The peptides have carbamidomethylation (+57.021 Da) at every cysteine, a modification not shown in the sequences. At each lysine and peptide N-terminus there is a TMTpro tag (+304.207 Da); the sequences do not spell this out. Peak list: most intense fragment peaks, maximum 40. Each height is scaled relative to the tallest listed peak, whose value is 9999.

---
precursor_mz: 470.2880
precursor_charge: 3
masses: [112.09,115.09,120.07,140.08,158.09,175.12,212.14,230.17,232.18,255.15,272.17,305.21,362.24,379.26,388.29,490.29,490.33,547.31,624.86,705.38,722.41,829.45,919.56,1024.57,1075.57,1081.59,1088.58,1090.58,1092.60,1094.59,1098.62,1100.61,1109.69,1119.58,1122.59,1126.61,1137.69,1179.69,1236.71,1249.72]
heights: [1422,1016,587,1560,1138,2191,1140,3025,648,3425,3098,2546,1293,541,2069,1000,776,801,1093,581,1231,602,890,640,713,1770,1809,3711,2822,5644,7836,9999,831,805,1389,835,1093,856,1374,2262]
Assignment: GQGTGKPR
Reliability: 99%
Elemental formula: C48[13C]14H107N15[15N]4O17; Theoretical neutral mass: 1407.8443 Da; Precursor mass error: -1.5 ppm; Matched intensity: 26%; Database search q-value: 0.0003; Taxon: Homo sapiens
Marked peaks: 112.09 = R-NH3 immonium, 158.09 = y1-NH3, 175.12 = y1, 255.15 = y2-NH3, 272.17 = y2, 305.21 = intact tag, 362.24 = b1, 490.29 = b2, 547.31 = b3, 705.38 = b5, 919.56 = y6, 1109.69 = a6, 1137.69 = b6

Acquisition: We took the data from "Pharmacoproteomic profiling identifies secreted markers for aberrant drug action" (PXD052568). Derived from Homo sapiens. Secretome or cell samples prepared by SP3 with trypsin/LysC digestion, TMT or TMTpro labelling, and high-pH reversed-phase fractionation. Nano-LC C18 (50 cm) separation, data-dependent HCD on Q Exactive or Orbitrap Fusion Lumos. The sample: strain: HepaRG. The proteins had been digested by trypsin.